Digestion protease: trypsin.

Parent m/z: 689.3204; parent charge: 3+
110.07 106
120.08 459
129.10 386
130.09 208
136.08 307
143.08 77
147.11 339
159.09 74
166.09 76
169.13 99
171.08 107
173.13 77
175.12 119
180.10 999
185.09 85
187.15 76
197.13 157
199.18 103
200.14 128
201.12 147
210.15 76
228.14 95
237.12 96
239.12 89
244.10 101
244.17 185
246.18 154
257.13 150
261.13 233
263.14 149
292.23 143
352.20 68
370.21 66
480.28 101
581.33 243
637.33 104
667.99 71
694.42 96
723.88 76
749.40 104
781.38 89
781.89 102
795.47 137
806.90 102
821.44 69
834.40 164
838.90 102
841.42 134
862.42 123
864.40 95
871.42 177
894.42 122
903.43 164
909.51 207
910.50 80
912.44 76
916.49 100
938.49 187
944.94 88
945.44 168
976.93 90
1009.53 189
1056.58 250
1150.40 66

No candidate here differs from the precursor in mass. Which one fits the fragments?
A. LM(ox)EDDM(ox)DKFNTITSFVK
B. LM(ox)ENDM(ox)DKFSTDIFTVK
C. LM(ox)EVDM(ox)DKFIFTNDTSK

Answer A: LM(ox)EDDM(ox)DKFNTITSFVK. Matches among the b and y ions: 15 for A, 8 for B and 5 for C.

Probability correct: 0.99
Labelled peaks: 120.08 F immonium, 129.10 y1-H2O+, 130.09 y1-NH3+, 147.11 y1+, 197.13 y3++, 246.18 y2+, 261.13 b2+, 480.28 y4+, 581.33 y5+, 667.99 parent-CH4SO+++, 694.42 y6+, 723.88 y12++, 781.38 y13++, 795.47 y7+, 806.90 y14-CH4SO++, 838.90 y14++, 871.42 y15-CH4SO++, 894.42 y15-H2O++, 903.43 y15++, 909.51 y8+, 944.94 y16-CH4SO++, 945.44 y16-CH4SO++ isotope, 976.93 y16++, 1056.58 y9+